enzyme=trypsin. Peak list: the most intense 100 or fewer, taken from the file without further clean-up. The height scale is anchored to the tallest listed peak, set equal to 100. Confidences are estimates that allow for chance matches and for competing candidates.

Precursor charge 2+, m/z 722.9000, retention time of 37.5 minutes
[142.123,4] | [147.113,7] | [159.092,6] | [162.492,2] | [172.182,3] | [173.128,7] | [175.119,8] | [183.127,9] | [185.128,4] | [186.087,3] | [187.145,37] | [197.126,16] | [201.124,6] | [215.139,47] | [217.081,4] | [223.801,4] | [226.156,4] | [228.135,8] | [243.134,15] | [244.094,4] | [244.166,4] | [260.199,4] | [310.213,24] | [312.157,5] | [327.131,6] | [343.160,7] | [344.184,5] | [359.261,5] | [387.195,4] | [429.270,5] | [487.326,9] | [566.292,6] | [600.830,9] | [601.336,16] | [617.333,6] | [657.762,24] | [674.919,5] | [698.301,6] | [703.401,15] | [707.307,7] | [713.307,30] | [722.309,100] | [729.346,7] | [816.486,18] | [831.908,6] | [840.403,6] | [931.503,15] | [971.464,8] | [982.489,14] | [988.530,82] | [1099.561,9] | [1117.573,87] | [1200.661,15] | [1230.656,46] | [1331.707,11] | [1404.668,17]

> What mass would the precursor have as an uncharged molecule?
It is 1443.785 Da, since (m/z − 1.00728) × 2 gives that value.

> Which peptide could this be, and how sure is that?
- ITIEGDLTDQVIK - 99%

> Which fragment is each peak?
1117.573 → y10
988.530 → y9
215.139 → b2
1230.656 → y11
187.145 → a2
310.213 → b3-H2O
816.486 → y7
197.126 → b2-H2O
703.401 → y6
931.503 → y8
243.134 → int. IE
1331.707 → y12
1099.561 → y10-H2O
487.326 → y4
228.135 → int. QV
147.113 → y1
343.160 → int. DQV
344.184 → int. TIE
359.261 → y3
260.199 → y2
217.081 → int. TD
244.094 → int. DQ

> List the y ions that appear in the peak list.
y1, y2, y3, y4, y6, y7, y8, y9, y10, y11 and y12.

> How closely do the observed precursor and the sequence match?
The calculated value is m/z 722.8983, and the resulting error is +2.3 ppm.

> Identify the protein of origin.
(thale cress) hypothetical protein (AT9943_LOCUS7035, A0A7G2E9Y2), residues 649 to 661; the same sequence is also encoded elsewhere (other genes: 2).